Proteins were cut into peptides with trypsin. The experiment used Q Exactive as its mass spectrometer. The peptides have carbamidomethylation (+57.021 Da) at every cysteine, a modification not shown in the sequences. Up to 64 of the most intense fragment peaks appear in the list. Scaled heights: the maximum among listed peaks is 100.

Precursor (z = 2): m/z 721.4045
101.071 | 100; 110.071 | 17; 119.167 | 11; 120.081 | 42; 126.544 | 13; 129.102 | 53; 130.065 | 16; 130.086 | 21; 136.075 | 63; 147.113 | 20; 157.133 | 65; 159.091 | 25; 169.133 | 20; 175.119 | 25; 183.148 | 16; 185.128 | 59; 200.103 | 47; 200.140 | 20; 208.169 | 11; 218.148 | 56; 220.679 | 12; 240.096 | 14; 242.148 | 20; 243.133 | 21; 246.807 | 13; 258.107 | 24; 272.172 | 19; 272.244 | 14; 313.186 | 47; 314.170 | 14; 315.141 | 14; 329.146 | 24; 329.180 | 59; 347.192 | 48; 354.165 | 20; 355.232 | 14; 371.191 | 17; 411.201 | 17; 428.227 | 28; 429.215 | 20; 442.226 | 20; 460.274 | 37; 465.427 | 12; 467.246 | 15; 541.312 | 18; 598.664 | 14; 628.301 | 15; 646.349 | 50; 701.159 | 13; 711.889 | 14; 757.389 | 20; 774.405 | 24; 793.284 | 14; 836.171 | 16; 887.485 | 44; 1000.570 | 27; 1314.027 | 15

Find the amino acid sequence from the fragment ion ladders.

In neutral form, the 2+ precursor at m/z 721.4045 has a mass of 1440.794 Da.

y ions, from the C-terminus, starting at water plus a proton (19.018):
y1 147.113: +128.095 = K
y2 218.148: +71.035 = A
y3 347.192: +129.044 = E
y4 460.274: +113.082 = L/I
y5 646.349: +186.075 = W
y6 774.405: +128.056 = Q
y7 887.485: +113.080 = L/I
y8 1000.570: +113.085 = L/I
From the last y ion to the intact peptide (MH+): 441.23 = a gap, left open

The b series goes from the N-terminus, and its starting value is a proton (1.007):
b2 185.128: +184.121 = a gap consistent with A + L/I
b3 313.186: +128.058 = Q
b4 442.226: +129.040 = E

Sequence with mass gaps: [184.121]QELLQWLEAK. L stands for leucine or isoleucine, which have the same mass.

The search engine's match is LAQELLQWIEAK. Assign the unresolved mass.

184.121: LA, 184.121 by calculation
Peptide mass: 1440.798 Da (calculated).

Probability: 0.99
Fragment matches: 101.071 (imm. Q) | 129.102 (y1-H2O) | 130.086 (y1-NH3) | 147.113 (y1) | 157.133 (a2) | 159.091 (imm. W) | 185.128 (b2) | 200.103 (int AQ) | 218.148 (y2) | 240.096 (int QE-H2O) | 242.148 (int LQ) | 243.133 (int EL) | 258.107 (int QE) | 313.186 (b3) | 314.170 (int IEA) | 315.141 (int QW) | 329.180 (y3-H2O) | 347.192 (y3) | 355.232 (int LLQ) | 371.191 (int QEL) | 428.227 (int LQW) | 442.226 (b4) | 460.274 (y4) | 541.312 (int LLQW) | 646.349 (y5) | 757.389 (y6-NH3) | 774.405 (y6) | 887.485 (y7) | 1000.570 (y8)